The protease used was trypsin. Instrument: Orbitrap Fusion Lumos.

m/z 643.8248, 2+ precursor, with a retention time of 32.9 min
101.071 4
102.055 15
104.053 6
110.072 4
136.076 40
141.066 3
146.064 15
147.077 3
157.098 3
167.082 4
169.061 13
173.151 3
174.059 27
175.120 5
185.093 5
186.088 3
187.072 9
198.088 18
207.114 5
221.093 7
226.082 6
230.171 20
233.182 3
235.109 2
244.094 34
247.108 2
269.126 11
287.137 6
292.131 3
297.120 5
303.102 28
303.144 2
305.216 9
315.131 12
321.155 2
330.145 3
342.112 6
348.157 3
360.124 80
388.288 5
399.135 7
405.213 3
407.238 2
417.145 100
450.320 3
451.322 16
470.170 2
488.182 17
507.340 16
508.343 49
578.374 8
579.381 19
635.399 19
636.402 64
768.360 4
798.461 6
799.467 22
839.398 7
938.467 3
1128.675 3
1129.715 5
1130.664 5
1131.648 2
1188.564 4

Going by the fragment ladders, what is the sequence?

For the precursor at m/z 643.8248 in charge state 2+, the neutral mass is 1285.635 Da.

The y-ion series, read from the C-terminus, with a start of 19.018 (water plus a proton):
y1 451.322: +432.304 = K(+304.21)
y2 508.343: +57.021 = G
y3 579.381: +71.038 = A
y4 636.402: +57.021 = G
y5 799.467: +163.065 = Y
MH+ minus the last y ion: 487.18 = unidentified residues

The b series goes from the N-terminus, and its starting value is a proton (1.007):
b1 174.059: +173.052 = M with the terminal +42.01
b2 303.102: +129.043 = E
b3 360.124: +57.022 = G
b4 417.145: +57.021 = G
b5 488.182: +71.037 = A

Peptide: (ac)-MEGGAYGAGK(tmtpro) | calculated mass: 1285.630 Da.

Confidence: firm, 99%
Peak identities:
mz,ion
417.145,b4
360.124,b3
636.402,y4
508.343,y2
136.076,imm(Y)
244.094,int. EGG
303.102,b2
174.059,b1
799.467,y5
579.381,y3
488.182,b5
451.322,y1
102.055,imm(E)
146.064,a1
169.061,int. EG-H2O
315.131,int. EGGA
305.216,cleaved tag
187.072,int. EG
399.135,b4-H2O
221.093,int. YG
104.053,imm(M)
226.082,int. EGG-H2O
342.112,b3-H2O
207.114,int. AY-CO
186.088,int. GGA
292.131,int. GAY
470.170,b5-H2O
235.109,int. AY